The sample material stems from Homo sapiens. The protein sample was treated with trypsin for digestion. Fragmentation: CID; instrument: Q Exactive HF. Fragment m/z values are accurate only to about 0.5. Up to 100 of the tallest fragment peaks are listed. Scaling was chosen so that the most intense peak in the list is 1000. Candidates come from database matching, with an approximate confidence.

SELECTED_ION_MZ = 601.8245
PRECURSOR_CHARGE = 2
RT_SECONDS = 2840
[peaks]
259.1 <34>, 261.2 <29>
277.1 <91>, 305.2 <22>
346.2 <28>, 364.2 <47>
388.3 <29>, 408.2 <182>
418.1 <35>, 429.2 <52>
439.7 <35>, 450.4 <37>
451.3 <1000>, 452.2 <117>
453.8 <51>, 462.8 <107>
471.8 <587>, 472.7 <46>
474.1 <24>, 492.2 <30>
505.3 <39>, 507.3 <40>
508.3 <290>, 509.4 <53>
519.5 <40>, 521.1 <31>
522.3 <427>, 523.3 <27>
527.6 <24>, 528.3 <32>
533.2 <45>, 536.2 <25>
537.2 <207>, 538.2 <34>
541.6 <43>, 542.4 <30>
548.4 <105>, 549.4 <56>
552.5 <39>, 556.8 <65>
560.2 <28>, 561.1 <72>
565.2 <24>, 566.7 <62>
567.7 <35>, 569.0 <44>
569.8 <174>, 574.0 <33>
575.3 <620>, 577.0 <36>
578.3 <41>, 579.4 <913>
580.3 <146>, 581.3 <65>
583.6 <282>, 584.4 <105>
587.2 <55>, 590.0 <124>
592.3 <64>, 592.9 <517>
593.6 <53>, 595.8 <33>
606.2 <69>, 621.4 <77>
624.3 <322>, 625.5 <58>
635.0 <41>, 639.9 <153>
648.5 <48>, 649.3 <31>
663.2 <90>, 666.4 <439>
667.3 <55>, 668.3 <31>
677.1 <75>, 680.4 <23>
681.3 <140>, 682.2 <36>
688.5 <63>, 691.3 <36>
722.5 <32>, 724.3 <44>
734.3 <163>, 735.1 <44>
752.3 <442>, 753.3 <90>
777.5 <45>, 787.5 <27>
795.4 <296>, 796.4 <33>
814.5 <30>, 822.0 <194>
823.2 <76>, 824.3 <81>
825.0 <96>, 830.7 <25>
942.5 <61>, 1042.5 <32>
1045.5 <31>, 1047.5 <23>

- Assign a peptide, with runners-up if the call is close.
  #1 FIM[Oxidation]ESGAK[TMTpro] (confident)

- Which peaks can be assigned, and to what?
  y1	451.3
y2	522.3
y3	579.4
y4	666.4
y5	795.4
y6	942.5
y6²⁺	471.8
b2	261.2
b3	408.2
b4	537.2
b5	624.3
b6	681.3
b7	752.3
y2-NH3	505.3
y4-H2O	648.5
y5-H2O	777.5
y6-H2O²⁺	462.8
b5-H2O	606.2
b6-H2O	663.2
b7-H2O	734.3
p-H2O²⁺	592.9
y1 iso1	452.2
y2 iso1	523.3
b4 iso1	538.2
y3 iso1	580.3
y4 iso1	667.3
b6 iso1	682.2
b7-H2O iso1	735.1
b7 iso1	753.3
y5 iso1	796.4